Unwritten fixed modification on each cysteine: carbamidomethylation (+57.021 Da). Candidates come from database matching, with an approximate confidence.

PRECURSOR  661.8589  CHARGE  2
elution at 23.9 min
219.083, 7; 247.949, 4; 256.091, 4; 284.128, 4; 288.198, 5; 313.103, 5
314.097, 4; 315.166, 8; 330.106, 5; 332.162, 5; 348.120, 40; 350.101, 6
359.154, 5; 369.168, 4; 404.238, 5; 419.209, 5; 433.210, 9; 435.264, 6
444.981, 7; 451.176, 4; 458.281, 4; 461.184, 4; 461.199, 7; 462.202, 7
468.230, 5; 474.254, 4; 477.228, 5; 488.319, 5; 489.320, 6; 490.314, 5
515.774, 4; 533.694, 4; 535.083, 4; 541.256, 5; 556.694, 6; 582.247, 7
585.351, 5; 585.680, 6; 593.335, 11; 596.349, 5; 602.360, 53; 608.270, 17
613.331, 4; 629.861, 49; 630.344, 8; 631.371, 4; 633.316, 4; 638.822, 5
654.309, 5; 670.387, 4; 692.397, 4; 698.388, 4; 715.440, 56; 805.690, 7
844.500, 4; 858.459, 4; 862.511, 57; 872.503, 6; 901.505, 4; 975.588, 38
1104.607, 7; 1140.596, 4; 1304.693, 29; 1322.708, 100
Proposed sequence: M(ox)AELFLNSLLR
How sure: 99%
Precursor mass error: -2.4 ppm
Explained intensity: 63%
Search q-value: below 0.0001
Order not fixed by the main ion series: M1-A2, S8-L9, L10-R11
Marked peaks: 219.083 = b2; 288.198 = y2; 315.166 = int LNS; 330.106 = b3-H2O; 348.120 = b3; 433.210 = a4; 461.199 = b4; 488.319 = y4; 602.360 = y5; 608.270 = b5; 629.861 = prec-CH4SO++; 715.440 = y6; 844.500 = y7-H2O; 862.511 = y7; 975.588 = y8; 1322.708 = prec

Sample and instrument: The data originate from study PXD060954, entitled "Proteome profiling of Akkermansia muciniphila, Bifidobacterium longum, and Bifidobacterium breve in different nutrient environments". The sample was obtained from Akkermansia muciniphila ATCC BAA-835. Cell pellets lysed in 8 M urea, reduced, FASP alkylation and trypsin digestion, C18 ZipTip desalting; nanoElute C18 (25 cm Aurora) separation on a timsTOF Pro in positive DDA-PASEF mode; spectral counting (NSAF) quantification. Sample details: strain: ATCC BAA-835; treatment: monoculture; medium: BHI base medium; material: cell pellet; time: 24 h. Protein digestion was performed with trypsin. The spectra were recorded on timsTOF Pro.